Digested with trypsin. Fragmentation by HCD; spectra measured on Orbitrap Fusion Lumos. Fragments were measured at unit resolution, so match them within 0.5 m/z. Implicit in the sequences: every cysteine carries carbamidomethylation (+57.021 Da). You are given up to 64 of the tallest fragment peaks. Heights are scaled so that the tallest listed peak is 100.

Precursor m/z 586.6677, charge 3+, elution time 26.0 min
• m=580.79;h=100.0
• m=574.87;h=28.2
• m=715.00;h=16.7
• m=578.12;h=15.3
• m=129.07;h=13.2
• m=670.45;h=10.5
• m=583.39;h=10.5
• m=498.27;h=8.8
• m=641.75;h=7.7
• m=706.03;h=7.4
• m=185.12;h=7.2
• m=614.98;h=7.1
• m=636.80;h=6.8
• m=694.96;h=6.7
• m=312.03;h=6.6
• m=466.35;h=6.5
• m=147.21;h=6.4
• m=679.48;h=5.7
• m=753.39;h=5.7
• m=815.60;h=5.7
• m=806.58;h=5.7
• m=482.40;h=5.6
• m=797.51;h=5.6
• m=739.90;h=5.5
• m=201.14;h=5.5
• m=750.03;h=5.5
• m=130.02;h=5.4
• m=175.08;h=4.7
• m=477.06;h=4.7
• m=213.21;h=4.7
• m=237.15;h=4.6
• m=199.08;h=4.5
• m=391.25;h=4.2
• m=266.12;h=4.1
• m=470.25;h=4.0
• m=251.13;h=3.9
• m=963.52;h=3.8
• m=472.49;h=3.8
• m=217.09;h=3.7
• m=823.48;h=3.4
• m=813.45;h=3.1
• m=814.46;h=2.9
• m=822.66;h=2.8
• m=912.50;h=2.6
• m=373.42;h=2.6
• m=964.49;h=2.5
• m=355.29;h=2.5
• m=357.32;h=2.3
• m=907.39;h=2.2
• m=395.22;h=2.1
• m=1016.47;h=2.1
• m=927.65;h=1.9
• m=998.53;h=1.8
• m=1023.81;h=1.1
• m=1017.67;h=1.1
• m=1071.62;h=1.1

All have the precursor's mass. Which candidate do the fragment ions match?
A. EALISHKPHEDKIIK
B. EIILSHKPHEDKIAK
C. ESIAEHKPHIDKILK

C.

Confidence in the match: 0.99
Fragment matches: [(580.79, "precursor-H2O^3"), (715.00, "y12^2"), (129.07, "y1-H2O"), (670.45, "y11-H2O^2"), (614.98, "y10^2"), (147.21, "y1"), (679.48, "y11^2"), (482.40, "y8^2"), (750.03, "b13^2"), (199.08, "b2-H2O"), (963.52, "y8"), (217.09, "b2"), (373.42, "y3"), (964.49, "y8 isotope"), (355.29, "y3-H2O")]